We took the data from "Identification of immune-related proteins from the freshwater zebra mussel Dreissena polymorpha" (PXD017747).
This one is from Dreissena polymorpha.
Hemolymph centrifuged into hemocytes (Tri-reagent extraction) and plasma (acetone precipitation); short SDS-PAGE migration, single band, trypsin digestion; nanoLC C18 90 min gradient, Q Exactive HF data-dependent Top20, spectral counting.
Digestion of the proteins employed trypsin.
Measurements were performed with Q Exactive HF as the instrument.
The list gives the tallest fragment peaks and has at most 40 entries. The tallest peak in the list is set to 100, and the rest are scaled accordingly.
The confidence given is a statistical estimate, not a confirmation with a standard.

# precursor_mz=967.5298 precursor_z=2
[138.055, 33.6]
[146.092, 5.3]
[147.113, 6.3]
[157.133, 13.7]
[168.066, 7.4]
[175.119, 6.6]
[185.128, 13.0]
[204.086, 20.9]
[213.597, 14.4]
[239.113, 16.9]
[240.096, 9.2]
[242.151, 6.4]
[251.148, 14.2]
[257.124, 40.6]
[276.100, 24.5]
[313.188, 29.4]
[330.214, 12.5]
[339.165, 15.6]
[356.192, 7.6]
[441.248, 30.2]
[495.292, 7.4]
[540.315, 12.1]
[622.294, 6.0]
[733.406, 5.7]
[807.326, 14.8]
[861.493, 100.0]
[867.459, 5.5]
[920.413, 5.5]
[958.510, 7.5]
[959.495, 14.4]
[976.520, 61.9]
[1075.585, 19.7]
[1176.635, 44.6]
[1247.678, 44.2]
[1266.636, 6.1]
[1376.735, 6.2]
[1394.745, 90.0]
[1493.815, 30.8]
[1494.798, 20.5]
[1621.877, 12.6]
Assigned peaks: y(1) (147.113); y(8) (861.493); y(9) (976.520); y(10) (1075.585); y(11) (1176.635); y(12) (1247.678); y(13) (1394.745); y(14) (1493.815); y(15) (1621.877); b(2) (185.128); b(3) (313.188); b(4) (441.248); b(5) (540.315); y(9)-NH3 (959.495); y(13)-H2O (1376.735); a(2) (157.133); internal-LQ (242.151); internal-QQ (257.124); internal-QQV (356.192)
Hits:
1) ALQQVFATVN[Deamidated]GARPYAVK: almost certain, 99%
Mods: deamidation on N10
Chemical formula: C88H140N24O25
Cleavages seen: 10 of 17
Protein's organism: Dreissena polymorpha
Residues the ladder does not order: A1-L2, G11-V17